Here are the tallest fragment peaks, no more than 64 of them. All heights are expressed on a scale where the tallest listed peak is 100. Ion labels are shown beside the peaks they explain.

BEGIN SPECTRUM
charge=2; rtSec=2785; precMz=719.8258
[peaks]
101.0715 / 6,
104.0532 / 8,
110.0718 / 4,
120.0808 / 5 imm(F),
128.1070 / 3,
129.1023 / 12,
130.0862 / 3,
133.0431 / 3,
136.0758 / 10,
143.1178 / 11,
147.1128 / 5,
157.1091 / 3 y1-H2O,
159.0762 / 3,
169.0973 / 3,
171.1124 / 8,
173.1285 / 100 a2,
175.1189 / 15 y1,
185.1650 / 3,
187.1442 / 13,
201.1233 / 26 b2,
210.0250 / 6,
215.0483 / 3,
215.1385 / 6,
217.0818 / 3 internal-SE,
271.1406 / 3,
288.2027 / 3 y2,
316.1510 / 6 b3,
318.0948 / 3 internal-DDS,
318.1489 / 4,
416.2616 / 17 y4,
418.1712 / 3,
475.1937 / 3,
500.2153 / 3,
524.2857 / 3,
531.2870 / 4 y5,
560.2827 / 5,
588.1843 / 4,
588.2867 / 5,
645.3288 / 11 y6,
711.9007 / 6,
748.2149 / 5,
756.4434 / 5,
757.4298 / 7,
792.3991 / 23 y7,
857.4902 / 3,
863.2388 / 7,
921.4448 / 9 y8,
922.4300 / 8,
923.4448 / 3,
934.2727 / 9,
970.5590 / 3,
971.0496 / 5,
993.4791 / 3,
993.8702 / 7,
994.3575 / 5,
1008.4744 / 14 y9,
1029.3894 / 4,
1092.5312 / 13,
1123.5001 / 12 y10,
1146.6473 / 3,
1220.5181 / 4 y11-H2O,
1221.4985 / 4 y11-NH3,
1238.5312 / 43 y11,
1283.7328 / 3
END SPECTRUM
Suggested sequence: TVDDSEFNDGAIR 99%
Elemental formula: C59H91N17O25; Source protein: Hyaluronan/mRNA-binding protein domain-containing protein (Esi_0378_0023, D7FZM3); Order taken from the database: T1-V2, G10-A11

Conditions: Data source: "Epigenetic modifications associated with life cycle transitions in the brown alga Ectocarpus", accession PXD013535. The sample analysed here came from Ectocarpus siliculosus. Sample details: strain: Ec32; material: histones from isolated nuclei; extract: acid-extracted histones, SDS-PAGE gel band, protease digest. Proteolysis was carried out with trypsin. How were the spectra acquired? On Q Exactive HF-X, using HCD.